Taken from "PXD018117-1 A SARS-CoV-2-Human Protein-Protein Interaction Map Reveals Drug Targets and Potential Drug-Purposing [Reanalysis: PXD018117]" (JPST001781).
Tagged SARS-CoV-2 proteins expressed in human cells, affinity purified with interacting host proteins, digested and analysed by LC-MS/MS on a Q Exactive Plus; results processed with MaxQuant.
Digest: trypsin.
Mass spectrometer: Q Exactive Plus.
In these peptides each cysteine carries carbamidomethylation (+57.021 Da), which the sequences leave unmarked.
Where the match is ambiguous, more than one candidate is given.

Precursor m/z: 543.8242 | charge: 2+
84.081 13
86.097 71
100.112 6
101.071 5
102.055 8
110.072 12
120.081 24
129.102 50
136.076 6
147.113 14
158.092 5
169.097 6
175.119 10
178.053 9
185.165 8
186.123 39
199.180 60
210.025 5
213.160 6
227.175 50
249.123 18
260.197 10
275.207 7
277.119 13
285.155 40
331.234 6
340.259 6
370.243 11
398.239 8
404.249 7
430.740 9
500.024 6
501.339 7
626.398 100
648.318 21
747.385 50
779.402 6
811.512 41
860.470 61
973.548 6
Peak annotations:
84.081 K-NH3 immonium
86.097 L/I immonium
102.055 E immonium
129.102 y1-H2O
147.113 y1
185.165 internal IV-CO
199.180 a2
213.160 internal IV
227.175 b2
275.207 y2
340.259 b3
404.249 y3
430.740 y7^2
648.318 y5
747.385 y6
860.470 y7
973.548 y8
Possible peptides: {"LLIVEDEKK": "50%", "ILIVEDEKK": "50%"}